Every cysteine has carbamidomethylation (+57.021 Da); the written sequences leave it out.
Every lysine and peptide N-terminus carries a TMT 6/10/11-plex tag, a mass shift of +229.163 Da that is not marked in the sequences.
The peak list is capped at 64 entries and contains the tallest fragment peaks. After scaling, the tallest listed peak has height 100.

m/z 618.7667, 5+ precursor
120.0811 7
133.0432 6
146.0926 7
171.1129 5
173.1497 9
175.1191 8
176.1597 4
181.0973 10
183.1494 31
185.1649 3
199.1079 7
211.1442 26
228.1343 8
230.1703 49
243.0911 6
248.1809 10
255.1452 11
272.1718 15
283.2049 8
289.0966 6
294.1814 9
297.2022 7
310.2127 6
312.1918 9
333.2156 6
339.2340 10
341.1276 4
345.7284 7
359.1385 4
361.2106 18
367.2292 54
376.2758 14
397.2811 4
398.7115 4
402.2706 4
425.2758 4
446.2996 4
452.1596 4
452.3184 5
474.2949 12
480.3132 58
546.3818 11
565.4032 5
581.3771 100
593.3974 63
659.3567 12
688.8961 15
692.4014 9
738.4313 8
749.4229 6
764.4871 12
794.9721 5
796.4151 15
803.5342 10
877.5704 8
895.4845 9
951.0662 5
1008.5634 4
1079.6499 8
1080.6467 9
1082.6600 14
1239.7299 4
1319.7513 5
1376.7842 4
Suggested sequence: HLLPLVQCPTLIVHGEKDPLVPR
Confidence in the match: 99%
PTMs: only the fixed ones
Formula: C136[13C]8H239N35[15N]2O35S
Calculated mass: 3088.7989 Da
Mass error: -0.6 ppm
Matched intensity: 72%
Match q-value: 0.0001
Source protein: Serine hydrolase BPHL (Bphl, Q8R164)
Measured neutral mass: 3088.797 Da
Assignments:
120.0811 7 none
133.0432 6 immonium C(cam)
146.0926 7 none
171.1129 5 internal-PT-CO
173.1497 9 none
175.1191 8 y1
176.1597 4 none
181.0973 10 internal-PT-H2O
183.1494 31 internal-LP-CO
185.1649 3 none
199.1079 7 internal-PT
211.1442 26 internal-LP
228.1343 8 internal-VQ
230.1703 49 tag ion
243.0911 6 none
248.1809 10 none
255.1452 11 y2-NH3
272.1718 15 y2
283.2049 8 none
289.0966 6 internal-QC
294.1814 9 internal-PTL-H2O
297.2022 7 b3²⁺
310.2127 6 internal-PLV
312.1918 9 internal-PTL
333.2156 6 none
339.2340 10 a1
341.1276 4 internal-CPT-H2O
345.7284 7 b4²⁺
359.1385 4 internal-CPT
361.2106 18 none
367.2292 54 b1
376.2758 14 none
397.2811 4 none
398.7115 4 none
402.2706 4 b5²⁺
425.2758 4 internal-PTLI
446.2996 4 none
452.1596 4 none
452.3184 5 a2
474.2949 12 none
480.3132 58 b2
546.3818 11 none
565.4032 5 a3
581.3771 100 y5
593.3974 63 b3
659.3567 12 internal-GEKD
688.8961 15 y10²⁺
692.4014 9 none
738.4313 8 y11²⁺
749.4229 6 none
764.4871 12 none
794.9721 5 y12²⁺
796.4151 15 none
803.5342 10 b5
877.5704 8 none
895.4845 9 none
951.0662 5 none
1008.5634 4 none
1079.6499 8 none
1080.6467 9 none
1082.6600 14 none
1239.7299 4 y9
1319.7513 5 none
1376.7842 4 y10
Likely also present: MIFAGIK [z=2] - y1 376.2758, b2 474.2949, y3 546.3818, b4 692.4014, b5 749.4229, y5 764.4871, y6 877.5704

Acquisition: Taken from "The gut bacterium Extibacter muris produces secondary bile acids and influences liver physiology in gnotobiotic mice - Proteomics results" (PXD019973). The sample material stems from Mus musculus. The sample: material: liver. Proteins were subjected to digestion with trypsin. The data come from Q Exactive HF.